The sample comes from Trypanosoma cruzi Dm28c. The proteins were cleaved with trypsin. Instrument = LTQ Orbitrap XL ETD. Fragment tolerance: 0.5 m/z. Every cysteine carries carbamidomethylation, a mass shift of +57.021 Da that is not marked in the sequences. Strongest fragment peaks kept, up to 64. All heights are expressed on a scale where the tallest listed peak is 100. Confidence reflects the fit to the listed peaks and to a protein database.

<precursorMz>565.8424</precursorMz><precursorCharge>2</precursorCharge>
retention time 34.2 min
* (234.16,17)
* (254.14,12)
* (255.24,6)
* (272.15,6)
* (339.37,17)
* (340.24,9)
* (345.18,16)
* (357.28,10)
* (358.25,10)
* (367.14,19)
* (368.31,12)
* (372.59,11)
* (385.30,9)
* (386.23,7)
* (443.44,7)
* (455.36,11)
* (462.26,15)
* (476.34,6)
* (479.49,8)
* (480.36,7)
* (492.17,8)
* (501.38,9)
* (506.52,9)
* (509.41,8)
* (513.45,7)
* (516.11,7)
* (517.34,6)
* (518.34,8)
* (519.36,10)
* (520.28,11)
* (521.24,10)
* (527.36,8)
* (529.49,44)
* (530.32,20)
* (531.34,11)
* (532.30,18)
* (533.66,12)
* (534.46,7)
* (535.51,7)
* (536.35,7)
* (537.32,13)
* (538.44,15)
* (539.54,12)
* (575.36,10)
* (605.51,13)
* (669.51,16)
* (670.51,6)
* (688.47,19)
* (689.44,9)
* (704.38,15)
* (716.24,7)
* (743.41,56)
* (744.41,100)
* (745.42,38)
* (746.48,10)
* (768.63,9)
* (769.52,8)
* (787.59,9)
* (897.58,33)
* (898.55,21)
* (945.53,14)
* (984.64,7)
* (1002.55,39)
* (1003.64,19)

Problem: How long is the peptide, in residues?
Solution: The peptide is 11 residues long.

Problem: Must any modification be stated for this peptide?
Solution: No, nothing to report.

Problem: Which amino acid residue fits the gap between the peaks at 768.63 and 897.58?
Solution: Observed 128.95, residue mass 129.04, matched to glutamate (E).

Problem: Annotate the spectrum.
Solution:
* 234.16 = y2
* 462.26 = y4
* 575.36 = y5
* 688.47 = y6
* 787.59 = y7
* 945.53 = y9
* 1002.55 = y10
* 443.44 = b5
* 669.51 = b7
* 768.63 = b8
* 897.58 = b9
* 345.18 = y3-H2O
* 538.44 = b6-H2O
* 689.44 = y6 M+1
* 898.55 = b9 M+1
* 1003.64 = y10 M+1

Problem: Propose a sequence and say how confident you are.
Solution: KGSAVLLVESK
Conf.: 99%

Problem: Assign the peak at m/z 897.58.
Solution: m/z 897.58 corresponds to b9, i.e. the first 9 residues (KGSAVLLVE), charge 1+.

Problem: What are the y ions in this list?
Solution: y2, y4, y5, y6, y7, y9 and y10.

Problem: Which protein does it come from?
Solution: C2 domain-containing protein (TCDM_06709, V5BG00), residues 391 to 401.

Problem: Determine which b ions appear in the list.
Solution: b5, b7, b8 and b9.